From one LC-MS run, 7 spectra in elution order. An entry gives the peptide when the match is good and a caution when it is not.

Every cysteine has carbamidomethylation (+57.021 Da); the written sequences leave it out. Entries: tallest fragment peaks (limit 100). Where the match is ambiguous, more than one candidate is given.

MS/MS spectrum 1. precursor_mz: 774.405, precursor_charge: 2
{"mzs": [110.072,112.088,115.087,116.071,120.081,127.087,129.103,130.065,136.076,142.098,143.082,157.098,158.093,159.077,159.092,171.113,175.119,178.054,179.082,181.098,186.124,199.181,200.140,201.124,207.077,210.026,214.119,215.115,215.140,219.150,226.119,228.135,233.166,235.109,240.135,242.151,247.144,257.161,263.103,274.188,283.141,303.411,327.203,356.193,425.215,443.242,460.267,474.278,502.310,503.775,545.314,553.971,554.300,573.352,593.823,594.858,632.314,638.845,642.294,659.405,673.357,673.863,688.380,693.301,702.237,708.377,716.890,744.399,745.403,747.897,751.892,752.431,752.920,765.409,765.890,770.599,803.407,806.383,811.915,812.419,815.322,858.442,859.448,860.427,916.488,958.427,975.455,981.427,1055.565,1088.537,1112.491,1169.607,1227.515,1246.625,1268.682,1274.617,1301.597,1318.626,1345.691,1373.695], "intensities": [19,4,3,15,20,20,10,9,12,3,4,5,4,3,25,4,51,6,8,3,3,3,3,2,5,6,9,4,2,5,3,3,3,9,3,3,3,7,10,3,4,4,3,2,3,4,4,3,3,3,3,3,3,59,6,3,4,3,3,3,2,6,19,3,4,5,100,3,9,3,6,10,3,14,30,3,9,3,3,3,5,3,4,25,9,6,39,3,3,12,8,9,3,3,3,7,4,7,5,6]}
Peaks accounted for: 175.119 -> y1, 274.188 -> y2, 460.267 -> y3, 573.352 -> y4, 688.380 -> y5, 803.407 -> y6, 916.488 -> y7, 593.823 -> y9++, 716.890 -> y11++, 263.103 -> b2, 632.314 -> b5, 745.403 -> b6, 860.427 -> b7, 975.455 -> b8, 1088.537 -> b9, 1274.617 -> b10, 1373.695 -> b11, 158.093 -> y1-NH3, 257.161 -> y2-NH3, 443.242 -> y3-NH3, 1055.565 -> y8-NH3, 1169.607 -> y9-NH3, 1268.682 -> y10-NH3, 708.377 -> y11-NH3++, 958.427 -> b8-NH3, 235.109 -> a2, 1246.625 -> a10, 1345.691 -> a11, 765.890 -> precursor-NH3++, 186.124 -> int. VN-CO, 214.119 -> int. VN, 219.150 -> int. FV-CO, 247.144 -> int. FV, 112.088 -> imm. R-NH3, 120.081 -> imm. F, 159.092 -> imm. W
Assignment: N[Deamidated]FVNRIDDIWVR - 99%
Molecular formula: C70H106N20O20 | Backbone bonds with an ion: 10 of 11 | Protein: Putative Nitrite oxidoreductase, cytochrome c containing membrane subunit (NITINOP_3335, A0A0S4KV82) | Organism: Candidatus Nitrospira

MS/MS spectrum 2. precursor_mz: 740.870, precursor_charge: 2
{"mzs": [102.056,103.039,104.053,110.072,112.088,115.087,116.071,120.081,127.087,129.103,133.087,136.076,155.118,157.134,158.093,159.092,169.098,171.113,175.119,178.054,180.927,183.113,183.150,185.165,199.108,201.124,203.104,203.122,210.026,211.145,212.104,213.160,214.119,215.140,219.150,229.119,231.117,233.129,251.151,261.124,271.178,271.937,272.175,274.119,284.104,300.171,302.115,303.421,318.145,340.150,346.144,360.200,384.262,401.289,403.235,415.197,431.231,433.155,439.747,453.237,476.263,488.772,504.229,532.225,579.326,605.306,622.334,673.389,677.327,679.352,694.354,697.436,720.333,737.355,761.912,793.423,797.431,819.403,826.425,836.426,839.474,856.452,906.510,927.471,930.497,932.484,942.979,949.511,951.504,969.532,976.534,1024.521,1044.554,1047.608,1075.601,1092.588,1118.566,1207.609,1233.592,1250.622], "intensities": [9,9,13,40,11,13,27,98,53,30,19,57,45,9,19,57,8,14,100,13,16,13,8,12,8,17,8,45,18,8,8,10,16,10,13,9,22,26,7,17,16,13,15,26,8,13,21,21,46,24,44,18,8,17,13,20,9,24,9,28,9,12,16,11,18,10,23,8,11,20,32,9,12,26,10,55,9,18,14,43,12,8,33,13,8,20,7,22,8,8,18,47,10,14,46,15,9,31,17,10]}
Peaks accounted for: 175.119 -> y1, 622.334 -> y4, 737.355 -> y5, 836.426 -> y6, 949.511 -> y7, 1250.622 -> y9, 231.117 -> b2, 346.144 -> b3, 532.225 -> b4, 158.093 -> y1-NH3, 476.263 -> y3-NH3, 605.306 -> y4-NH3, 720.333 -> y5-NH3, 819.403 -> y6-NH3, 932.484 -> y7-NH3, 1118.566 -> y8-NH3, 1233.592 -> y9-NH3, 203.122 -> a2, 318.145 -> a3, 504.229 -> a4, 415.197 -> int. DWL, 433.155 -> int. MDW, 102.056 -> imm. E, 104.053 -> imm. M, 112.088 -> imm. R-NH3, 120.081 -> imm. F, 159.092 -> imm. W
Assignment: VMDWLVDEFK[Carbamyl]R - 90%
Molecular formula: C67H101N17O19S | Backbone bonds with an ion: 7 of 10 | Protein: Chaperone protein DnaK (dnaK, A0A0S4KWA8) | Organism: Candidatus Nitrospira

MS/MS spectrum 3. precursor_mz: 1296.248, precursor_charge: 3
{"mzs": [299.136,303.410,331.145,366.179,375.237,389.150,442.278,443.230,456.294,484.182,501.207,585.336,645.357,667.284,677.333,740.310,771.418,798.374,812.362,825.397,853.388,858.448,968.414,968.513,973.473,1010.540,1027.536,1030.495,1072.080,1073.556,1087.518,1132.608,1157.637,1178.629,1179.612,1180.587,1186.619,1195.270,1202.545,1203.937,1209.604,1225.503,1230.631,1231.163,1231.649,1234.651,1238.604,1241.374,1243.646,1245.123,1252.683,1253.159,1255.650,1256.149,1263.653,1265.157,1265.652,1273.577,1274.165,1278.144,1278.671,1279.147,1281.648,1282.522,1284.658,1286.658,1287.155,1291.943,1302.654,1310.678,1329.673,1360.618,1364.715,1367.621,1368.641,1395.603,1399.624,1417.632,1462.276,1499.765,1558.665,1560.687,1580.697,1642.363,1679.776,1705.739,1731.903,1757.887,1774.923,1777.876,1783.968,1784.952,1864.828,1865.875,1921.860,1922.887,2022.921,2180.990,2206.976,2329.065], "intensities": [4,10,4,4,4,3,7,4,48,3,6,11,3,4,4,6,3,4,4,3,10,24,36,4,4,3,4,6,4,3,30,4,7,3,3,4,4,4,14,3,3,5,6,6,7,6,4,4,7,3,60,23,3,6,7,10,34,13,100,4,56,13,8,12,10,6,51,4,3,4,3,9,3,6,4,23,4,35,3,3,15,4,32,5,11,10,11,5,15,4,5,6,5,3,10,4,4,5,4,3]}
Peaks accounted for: 456.294 -> y4, 585.336 -> y5, 771.418 -> y6, 858.448 -> y7, 973.473 -> y8, 1030.495 -> y9, 1087.518 -> y10, 1202.545 -> y11, 1273.577 -> y12, 1360.618 -> y13, 1417.632 -> y14, 1580.697 -> y15, 1679.776 -> y16, 1864.828 -> y18, 1921.860 -> y19, 2022.921 -> y20, 2180.990 -> y22, 389.150 -> b4, 740.310 -> b7, 853.388 -> b8, 968.414 -> b9, 1225.503 -> b11, 1282.522 -> b12, 1395.603 -> b13, 1558.665 -> b14, 1705.739 -> b15, 2206.976 -> b21, 1399.624 -> y14-H2O, 825.397 -> a8, 331.145 -> int. CGI, 366.179 -> int. DHL
Assignment: DAMAVDHLDPCGIYFGTTGGQVYGSADGGDSWEPIAR isolated at M+1 - 99%
Molecular formula: C168H245N45O58S2 | Backbone bonds with an ion: 25 of 36 | Protein: Exo-alpha-sialidase (NITINOP_1529, A0A0S4KTI6) | Organism: Candidatus Nitrospira

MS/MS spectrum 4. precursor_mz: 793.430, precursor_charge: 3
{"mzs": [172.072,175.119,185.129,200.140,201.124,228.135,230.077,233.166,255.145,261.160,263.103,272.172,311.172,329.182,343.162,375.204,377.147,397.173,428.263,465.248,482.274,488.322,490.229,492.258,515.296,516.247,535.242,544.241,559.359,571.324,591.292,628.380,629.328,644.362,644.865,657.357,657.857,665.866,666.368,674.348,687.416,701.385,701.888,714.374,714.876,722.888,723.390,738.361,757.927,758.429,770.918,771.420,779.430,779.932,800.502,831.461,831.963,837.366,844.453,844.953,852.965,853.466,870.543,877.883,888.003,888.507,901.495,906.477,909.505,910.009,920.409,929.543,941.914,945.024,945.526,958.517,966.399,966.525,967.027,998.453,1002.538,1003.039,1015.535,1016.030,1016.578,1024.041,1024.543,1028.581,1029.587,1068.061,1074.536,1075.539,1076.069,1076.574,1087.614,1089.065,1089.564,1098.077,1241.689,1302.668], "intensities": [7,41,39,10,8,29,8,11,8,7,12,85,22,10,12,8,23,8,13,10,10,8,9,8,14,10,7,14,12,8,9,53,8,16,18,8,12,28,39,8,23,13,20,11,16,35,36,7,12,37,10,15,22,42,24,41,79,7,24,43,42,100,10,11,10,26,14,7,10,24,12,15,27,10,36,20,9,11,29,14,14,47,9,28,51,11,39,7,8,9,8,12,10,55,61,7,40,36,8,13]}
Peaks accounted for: nothing assigned
Assignment: unknown

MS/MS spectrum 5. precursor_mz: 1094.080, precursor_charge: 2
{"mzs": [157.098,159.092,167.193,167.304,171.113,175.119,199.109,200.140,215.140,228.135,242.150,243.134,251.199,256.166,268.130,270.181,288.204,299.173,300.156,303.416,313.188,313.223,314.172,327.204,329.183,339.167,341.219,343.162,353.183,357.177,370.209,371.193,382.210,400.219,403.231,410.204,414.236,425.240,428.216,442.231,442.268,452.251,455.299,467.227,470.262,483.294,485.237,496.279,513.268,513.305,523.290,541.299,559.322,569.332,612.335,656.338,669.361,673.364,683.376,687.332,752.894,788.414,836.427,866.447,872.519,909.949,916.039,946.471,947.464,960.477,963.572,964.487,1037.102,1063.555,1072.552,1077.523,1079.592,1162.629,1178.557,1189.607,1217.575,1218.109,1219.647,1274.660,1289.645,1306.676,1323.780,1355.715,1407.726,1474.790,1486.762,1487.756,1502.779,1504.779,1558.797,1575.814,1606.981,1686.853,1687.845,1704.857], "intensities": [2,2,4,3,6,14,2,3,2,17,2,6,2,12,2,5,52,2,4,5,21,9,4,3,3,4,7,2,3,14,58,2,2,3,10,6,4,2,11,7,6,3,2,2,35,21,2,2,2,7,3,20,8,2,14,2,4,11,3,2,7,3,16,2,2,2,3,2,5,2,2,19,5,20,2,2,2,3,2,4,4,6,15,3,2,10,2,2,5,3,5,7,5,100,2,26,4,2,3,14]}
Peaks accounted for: 175.119 -> y1, 288.204 -> y2, 403.231 -> y3, 559.322 -> y5, 673.364 -> y6, 836.427 -> y7, 964.487 -> y8, 1063.555 -> y9, 1162.629 -> y10, 1219.647 -> y11, 1306.676 -> y12, 1407.726 -> y13, 1504.779 -> y14, 752.894 -> y14++, 1575.814 -> y15, 788.414 -> y15++, 1704.857 -> y16, 256.166 -> b2, 313.188 -> b3, 370.209 -> b4, 483.294 -> b5, 612.335 -> b6, 683.376 -> b7, 656.338 -> y6-NH3, 946.471 -> y8-H2O, 947.464 -> y8-NH3, 1289.645 -> y12-NH3, 1486.762 -> y14-H2O, 1487.756 -> y14-NH3, 1558.797 -> y15-NH3, 1686.853 -> y16-H2O, 1687.845 -> y16-NH3, 455.299 -> a5, 157.098 -> int. GV, 171.113 -> int. LG, 199.109 -> int. PT, 200.140 -> int. VQ-CO, 215.140 -> int. LE-CO, 228.135 -> int. VQ, 243.134 -> int. LE, 300.156 -> int. GLE, 314.172 -> int. LEA, 327.204 -> int. VVQ, 341.219 -> int. LGGL, 343.162 -> int. PTSG, 357.177 -> int. GGLE, 371.193 -> int. GLEA, 442.231 -> int. PTSGV, 541.299 -> int. PTSGVV
Assignment: [Carbamyl]-VLGGLEAPTSGVVQYNGVDLR - 90%
Molecular formula: C95H155N27O32 | Backbone bonds with an ion: 18 of 20 | Protein: Putative ABC-type transport system, ATPase and permease component (NITINOP_0489, A0A0S4KQ57) | Organism: Candidatus Nitrospira

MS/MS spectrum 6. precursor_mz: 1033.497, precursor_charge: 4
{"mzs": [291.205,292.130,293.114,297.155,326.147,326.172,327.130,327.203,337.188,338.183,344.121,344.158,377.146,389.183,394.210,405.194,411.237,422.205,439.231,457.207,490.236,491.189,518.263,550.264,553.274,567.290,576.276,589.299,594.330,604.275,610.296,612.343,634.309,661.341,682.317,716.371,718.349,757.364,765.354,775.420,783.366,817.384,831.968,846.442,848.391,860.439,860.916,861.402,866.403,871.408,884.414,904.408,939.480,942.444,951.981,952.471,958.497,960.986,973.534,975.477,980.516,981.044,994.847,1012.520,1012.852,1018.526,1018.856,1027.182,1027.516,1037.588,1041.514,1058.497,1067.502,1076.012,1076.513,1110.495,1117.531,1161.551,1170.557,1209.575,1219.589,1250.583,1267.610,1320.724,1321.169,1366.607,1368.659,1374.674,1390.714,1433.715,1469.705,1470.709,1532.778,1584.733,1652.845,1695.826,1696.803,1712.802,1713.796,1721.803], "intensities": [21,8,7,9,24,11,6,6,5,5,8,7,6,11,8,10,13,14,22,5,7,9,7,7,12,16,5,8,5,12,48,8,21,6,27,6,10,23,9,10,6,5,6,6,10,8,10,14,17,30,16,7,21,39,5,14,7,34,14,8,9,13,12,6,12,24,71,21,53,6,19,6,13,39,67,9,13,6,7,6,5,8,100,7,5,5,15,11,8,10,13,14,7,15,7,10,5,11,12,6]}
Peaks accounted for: 338.183 -> y2, 439.231 -> y3, 553.274 -> y5, 610.296 -> y6, 757.364 -> y7, 871.408 -> y8, 942.444 -> y9, 1041.514 -> y10, 1170.557 -> y11, 1267.610 -> y12, 634.309 -> y12++, 1368.659 -> y13, 1469.705 -> y14, 1584.733 -> y15, 1712.802 -> y16, 1076.012 -> y21++, 846.442 -> b9, 975.477 -> b10, 1161.551 -> b11, 1374.674 -> b13, 422.205 -> y3-NH3, 1250.583 -> y12-NH3, 848.391 -> y16-NH3++, 1067.502 -> y21-NH3++, 337.188 -> b4-H2O, 394.210 -> b5-H2O, 594.330 -> b7-H2O, 326.147 -> int. PGGN, 326.172 -> int. PEV, 344.121 -> int. NDN, 377.146 -> int. FND, 457.207 -> int. NDNI, 491.189 -> int. FNDN, 518.263 -> int. PGSLY, 567.290 -> int. PGGNIQ, 589.299 -> int. PGSLYA, 1076.513 -> y21++ M+1, 1470.709 -> y14 M+1, 1713.796 -> y16 M+1
Assignment: GVTPGSLYAEWNVFNDNIPGGNIQDTTPEVANFGGGTYR isolated at M+3 - 98%
Molecular formula: C183H267N49O61 | Backbone bonds with an ion: 19 of 38 | Protein: Putative Variant PEP-CTERM exosortase signal (NITINOP_1869, A0A0S4KU42) | Organism: Candidatus Nitrospira

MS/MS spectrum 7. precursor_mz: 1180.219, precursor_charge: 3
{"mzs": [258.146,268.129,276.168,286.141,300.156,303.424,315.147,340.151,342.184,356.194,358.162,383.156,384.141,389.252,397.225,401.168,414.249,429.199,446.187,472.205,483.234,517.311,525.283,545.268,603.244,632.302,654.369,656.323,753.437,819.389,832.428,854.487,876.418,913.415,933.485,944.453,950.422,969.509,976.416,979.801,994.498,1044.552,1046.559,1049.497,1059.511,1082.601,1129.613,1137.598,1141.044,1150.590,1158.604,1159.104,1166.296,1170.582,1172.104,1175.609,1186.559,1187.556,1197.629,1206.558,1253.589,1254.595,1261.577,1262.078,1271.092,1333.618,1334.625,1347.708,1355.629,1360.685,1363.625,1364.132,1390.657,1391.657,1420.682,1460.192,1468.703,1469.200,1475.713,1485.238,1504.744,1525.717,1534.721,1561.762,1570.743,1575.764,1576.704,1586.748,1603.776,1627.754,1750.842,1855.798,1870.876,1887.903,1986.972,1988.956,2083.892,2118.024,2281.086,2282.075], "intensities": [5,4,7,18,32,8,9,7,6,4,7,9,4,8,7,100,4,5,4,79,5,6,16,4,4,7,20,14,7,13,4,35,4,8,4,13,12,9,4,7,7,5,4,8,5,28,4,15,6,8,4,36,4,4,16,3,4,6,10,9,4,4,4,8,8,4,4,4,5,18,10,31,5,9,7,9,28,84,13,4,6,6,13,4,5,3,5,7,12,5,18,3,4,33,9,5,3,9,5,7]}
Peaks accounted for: 276.168 -> y2, 389.252 -> y3, 517.311 -> y4, 654.369 -> y5, 753.437 -> y6, 854.487 -> y7, 969.509 -> y8, 1082.601 -> y9, 1197.629 -> y10, 1360.685 -> y11, 1475.713 -> y12, 1603.776 -> y13, 1750.842 -> y14, 1887.903 -> y15, 944.453 -> y15++, 1986.972 -> y16, 2118.024 -> y17, 1059.511 -> y17++, 2281.086 -> y18, 1141.044 -> y18++, 1206.558 -> y19++, 1363.625 -> y21++, 1468.703 -> y23++, 286.141 -> b2, 401.168 -> b3, 472.205 -> b4, 603.244 -> b5, 1586.748 -> y13-NH3, 1870.876 -> y15-NH3, 1261.577 -> y20-H2O++, 1262.078 -> y20-NH3++, 1460.192 -> y23-NH3++, 1525.717 -> y24-NH3++, 268.129 -> b2-H2O, 383.156 -> b3-H2O, 258.146 -> a2, 300.156 -> int. IDA, 315.147 -> int. WQ, 342.184 -> int. MPI, 397.225 -> int. PIW, 446.187 -> int. WQM, 525.283 -> int. PIWQ, 656.323 -> int. PIWQM, 819.389 -> int. PIWQMY, 1364.132 -> y21++ M+1, 1469.200 -> y23++ M+1, 2282.075 -> y18 M+1
Assignment: [Carbamyl]-EIDAMPIWQMYMVHFQDYDLDTVHQITR - 85%
Molecular formula: C158H232N40O47S3 | Backbone bonds with an ion: 23 of 27 | Protein: Nitrite oxidoreductase, alpha subunit (nxrA, A0A0S4KRS1) | Organism: Candidatus Nitrospira

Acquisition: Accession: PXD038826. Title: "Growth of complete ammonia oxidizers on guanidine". The sample derives from Candidatus Nitrospira inopinata. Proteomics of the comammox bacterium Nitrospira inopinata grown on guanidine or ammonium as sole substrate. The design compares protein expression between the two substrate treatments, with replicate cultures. Cells lysed in urea/thiourea, reduced with DTT, alkylated with iodoacetamide, trypsin digested, desalted on C18 ZipTips; nanoLC-MS on Q Exactive HF, Orbitrap MS 350-1550 m/z at 120,000 resolution. The protease here was trypsin. The spectra come from Q Exactive HF, and fragmentation was by HCD.